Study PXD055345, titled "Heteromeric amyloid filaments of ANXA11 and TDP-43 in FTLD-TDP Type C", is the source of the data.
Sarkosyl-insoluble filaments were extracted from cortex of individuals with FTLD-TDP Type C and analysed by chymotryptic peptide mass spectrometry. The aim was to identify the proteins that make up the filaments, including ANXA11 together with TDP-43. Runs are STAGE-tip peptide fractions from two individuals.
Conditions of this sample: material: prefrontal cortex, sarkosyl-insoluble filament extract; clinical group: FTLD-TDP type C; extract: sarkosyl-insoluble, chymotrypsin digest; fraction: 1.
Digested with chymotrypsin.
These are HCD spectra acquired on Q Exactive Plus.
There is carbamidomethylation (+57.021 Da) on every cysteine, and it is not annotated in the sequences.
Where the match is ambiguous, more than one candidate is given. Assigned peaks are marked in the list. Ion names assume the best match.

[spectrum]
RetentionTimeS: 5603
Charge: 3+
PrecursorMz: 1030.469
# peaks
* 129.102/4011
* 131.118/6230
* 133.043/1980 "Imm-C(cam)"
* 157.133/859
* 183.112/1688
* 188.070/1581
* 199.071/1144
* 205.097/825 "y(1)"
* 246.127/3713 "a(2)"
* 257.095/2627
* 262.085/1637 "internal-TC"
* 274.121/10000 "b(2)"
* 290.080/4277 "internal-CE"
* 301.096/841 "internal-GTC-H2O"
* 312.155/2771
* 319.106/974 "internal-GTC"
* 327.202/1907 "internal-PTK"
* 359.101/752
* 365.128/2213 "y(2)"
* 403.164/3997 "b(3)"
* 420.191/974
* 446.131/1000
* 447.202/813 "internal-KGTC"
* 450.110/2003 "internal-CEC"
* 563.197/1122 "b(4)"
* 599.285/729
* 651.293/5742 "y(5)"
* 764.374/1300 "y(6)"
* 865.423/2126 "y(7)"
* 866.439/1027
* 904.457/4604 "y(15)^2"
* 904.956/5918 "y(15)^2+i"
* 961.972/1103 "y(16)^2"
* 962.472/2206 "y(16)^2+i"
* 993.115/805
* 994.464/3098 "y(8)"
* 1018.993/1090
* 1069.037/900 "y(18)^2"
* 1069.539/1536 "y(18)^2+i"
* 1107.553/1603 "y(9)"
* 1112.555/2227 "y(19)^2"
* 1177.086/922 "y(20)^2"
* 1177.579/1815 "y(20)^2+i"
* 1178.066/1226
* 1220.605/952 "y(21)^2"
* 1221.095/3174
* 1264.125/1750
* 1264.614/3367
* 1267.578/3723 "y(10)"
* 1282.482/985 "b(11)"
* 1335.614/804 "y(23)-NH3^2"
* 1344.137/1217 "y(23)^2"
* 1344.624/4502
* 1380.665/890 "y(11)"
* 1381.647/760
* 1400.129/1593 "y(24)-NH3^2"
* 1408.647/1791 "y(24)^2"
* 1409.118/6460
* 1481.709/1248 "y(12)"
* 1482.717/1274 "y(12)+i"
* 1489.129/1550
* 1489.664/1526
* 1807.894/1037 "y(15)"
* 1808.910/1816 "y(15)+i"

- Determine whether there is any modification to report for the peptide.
  The answer is no.

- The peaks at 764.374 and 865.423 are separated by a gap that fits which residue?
  The gap equals 101.049 and corresponds to threonine (T), which has a residue mass of 101.048.

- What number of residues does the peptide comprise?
  26 residues in total.

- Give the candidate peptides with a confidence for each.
  ICECSSESTLDPTKTICIETIKGTCW
Match confidence: 99%